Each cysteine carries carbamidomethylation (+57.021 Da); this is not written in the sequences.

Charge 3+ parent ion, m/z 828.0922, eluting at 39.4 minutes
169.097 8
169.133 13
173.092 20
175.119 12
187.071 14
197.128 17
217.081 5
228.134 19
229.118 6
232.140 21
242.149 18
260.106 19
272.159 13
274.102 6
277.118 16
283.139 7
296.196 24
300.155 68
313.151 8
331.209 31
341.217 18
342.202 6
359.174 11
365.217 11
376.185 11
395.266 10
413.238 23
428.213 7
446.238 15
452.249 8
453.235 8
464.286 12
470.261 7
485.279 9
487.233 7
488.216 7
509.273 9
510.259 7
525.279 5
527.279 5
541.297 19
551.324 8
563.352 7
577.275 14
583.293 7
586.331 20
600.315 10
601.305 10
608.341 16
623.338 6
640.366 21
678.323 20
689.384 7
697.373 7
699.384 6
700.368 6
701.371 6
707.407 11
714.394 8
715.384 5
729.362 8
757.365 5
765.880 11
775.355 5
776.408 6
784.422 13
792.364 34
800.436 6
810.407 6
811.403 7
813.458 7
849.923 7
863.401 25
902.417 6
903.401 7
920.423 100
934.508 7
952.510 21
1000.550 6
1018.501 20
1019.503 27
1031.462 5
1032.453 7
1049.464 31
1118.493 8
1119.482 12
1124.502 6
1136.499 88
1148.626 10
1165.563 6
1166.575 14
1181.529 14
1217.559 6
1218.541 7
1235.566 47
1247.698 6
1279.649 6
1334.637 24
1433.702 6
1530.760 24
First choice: DAILQVGSPAPVVVSEGANTMDVGR
Estimated probability: 99%
Mods: none
Chemical formula: C105H176N30O37S
Calculated monoisotopic mass: 2481.2533 Da
Explained intensity: 68%
Backbone bonds with an ion: 21 of 24
Matched peaks:
ion	m/z
int(PA)	169.097
int(PV-CO)	169.133
y1	175.119
b2	187.071
int(PV)	197.128
int(SE)	217.081
int(QV)	228.134
y2	232.140
int(LQ)	242.149
a3	272.159
int(SEG)	274.102
int(PVV)	296.196
b3	300.155
int(GSPA)	313.151
y3	331.209
int(LQV)	341.217
int(PAPV)	365.217
int(PVVV)	395.266
b4	413.238
y4	446.238
int(PAPVV)	464.286
b5	541.297
int(PAPVVV)	563.352
y5	577.275
b6-NH3	623.338
b6	640.366
y6	678.323
y15-NH3²⁺	757.365
y15²⁺	765.880
b8	784.422
y7	792.364
y17²⁺	849.923
y8	863.401
y9-H2O	902.417
y9-NH3	903.401
y9	920.423
b10	952.510
y10-H2O	1031.462
y10	1049.464
y11-H2O	1118.493
y11-NH3	1119.482
y11	1136.499
b12	1148.626
y12-H2O	1217.559
y12-NH3	1218.541
y12	1235.566
b13	1247.698
y13	1334.637
y14	1433.702
y15	1530.760

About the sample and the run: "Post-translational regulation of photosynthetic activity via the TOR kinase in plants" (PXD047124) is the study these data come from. Species sampled: Nicotiana benthamiana. The sample: material: leaf; treatment: AZD-8055 (TOR inhibitor); dose: 10 µM. Digestion was done with trypsin. Spectra from Q Exactive, fragmentation method HCD.